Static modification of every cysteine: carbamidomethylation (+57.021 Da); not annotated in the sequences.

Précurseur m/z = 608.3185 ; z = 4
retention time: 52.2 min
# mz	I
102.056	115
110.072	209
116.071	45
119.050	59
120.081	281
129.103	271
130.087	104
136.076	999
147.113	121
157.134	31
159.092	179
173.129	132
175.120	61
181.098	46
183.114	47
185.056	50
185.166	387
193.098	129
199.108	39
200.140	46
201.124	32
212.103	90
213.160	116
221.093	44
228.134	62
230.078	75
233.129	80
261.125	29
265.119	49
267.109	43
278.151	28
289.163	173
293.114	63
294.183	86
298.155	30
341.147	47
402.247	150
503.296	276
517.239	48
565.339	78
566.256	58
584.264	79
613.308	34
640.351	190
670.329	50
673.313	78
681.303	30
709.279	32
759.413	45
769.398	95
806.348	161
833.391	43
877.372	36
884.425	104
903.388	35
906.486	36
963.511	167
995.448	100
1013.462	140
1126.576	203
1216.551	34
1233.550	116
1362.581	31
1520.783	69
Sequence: VLNPNEKDPPTVYGFGHSALFK
Reliability: 90%
Competing matches: none
Modified residues: none
Chemical formula: C113H168N28O32
Precursor mass error: +2.9 ppm
Bond coverage: 9 of 21
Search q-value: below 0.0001
Protein match: Gfo/Idh/MocA family oxidoreductase (FUT82_08630, A0A0B7GSE8)
Precursor neutral mass: 2429.245 Da
Identified fragments: 136.076: Y immonium; 185.166: a2; 120.081: F immonium; 129.103: y1-H2O; 110.072: H immonium; 1126.576: y10; 963.511: y9; 173.129: int(TV-CO); 193.098: int(YG-CO); 147.113: y1; 213.160: b2; 102.056: E immonium; 130.087: y1-NH3; 212.103: int(NP); 294.183: y2; 565.339: y5; 1520.783: y14; 228.134: int(LN); 183.114: int(TV-H2O); 341.147: int(PNE); 181.098: int(PT-H2O); 200.140: int(LN-CO); 759.413: y7; 221.093: int(YG); 199.108: int(PT); 906.486: y8; 201.124: int(TV)
Probable second peptide in the scan: DNWKFDPYEGYEDEHTIGGR [z=4] - 175.120: y1; 230.078: b2; 289.163: y3; 402.247: y4; 503.296: y5; 640.351: y6; 769.398: y7; 806.348: b6; 884.425: y8; 1013.462: y9; 1233.550: y11

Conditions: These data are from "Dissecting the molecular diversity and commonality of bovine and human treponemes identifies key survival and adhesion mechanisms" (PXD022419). Proteolysis was carried out with trypsin. Acquisition was done on Q Exactive.